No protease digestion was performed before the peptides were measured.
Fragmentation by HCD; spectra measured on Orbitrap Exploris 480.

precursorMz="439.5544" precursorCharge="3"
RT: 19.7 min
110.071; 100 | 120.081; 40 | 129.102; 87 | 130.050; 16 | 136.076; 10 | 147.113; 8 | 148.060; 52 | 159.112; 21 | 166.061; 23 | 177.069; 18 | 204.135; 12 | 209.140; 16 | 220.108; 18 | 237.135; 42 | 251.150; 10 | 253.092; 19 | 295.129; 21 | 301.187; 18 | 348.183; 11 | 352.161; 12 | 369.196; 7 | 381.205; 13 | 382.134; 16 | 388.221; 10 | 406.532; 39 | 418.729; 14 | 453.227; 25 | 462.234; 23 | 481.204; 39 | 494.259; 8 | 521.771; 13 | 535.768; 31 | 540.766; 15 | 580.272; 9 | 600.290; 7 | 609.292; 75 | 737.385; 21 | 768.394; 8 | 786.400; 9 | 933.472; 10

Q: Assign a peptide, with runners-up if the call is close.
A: VHDEVKDKAFE
Est. probability: 99%

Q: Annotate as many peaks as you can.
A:
y1	148.060
y2	295.129
y4	494.259
y5	609.292
y6	737.385
y6 2+	369.196
y7 2+	418.729
y9 2+	540.766
y10 3+	406.532
b2	237.135
b3	352.161
b4	481.204
b5	580.272
y1-H2O	130.050
y10-H2O 2+	600.290
b8-H2O	933.472
a2	209.140
int(HD)	253.092
int(HDE)	382.134
int(DKAF)	462.234
imm H	110.071
imm F	120.081